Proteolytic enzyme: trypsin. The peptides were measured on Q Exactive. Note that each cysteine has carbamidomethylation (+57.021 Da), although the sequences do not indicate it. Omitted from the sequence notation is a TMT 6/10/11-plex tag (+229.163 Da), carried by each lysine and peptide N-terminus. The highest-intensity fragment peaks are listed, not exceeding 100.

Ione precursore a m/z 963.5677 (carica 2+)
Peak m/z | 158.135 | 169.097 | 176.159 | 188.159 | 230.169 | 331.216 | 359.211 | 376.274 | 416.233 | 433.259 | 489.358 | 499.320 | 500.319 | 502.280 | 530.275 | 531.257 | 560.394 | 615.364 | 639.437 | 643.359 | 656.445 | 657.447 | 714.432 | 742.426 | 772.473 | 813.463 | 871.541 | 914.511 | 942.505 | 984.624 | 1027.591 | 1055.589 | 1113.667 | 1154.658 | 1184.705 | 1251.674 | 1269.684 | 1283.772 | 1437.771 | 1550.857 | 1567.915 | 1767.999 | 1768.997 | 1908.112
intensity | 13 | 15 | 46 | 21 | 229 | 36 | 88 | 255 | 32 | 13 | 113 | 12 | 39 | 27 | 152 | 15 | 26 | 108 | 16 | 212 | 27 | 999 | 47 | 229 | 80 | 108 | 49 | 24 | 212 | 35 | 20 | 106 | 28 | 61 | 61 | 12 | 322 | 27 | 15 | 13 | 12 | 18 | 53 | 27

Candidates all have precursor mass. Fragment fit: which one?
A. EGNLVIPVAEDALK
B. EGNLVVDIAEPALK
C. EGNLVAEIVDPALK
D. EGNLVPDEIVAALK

Candidate C, EGNLVAEIVDPALK. The number of matched b and y ions is 13 for A, 15 for B, 23 for C and 13 for D.

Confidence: high, 99%
Peak annotations: 376.274 y1 +K, 489.358 y2 +L, 560.394 y3 +A, 657.447 y4 +P, 772.473 y5 +D, 871.541 y6 +V, 984.624 y7 +I, 1113.667 y8 +E, 1184.705 y9 +A, 1283.772 y10 +V, 1567.915 y13 +GNL, 359.211 b1 +E, 416.233 b2 +G, 530.275 b3 +N, 643.359 b4 +L, 742.426 b5 +V, 813.463 b6 +A, 942.505 b7 +E, 1055.589 b8 +I, 1154.658 b9 +V, 1269.684 b10 +D, 1437.771 b12 +PA, 1550.857 b13 +L, 639.437 y4-H2O, 1251.674 b10-H2O, 331.216 a1, 502.280 a3, 615.364 a4, 714.432 a5, 914.511 a7, 1027.591 a8, 169.097 int(PA), 230.169 cleaved tag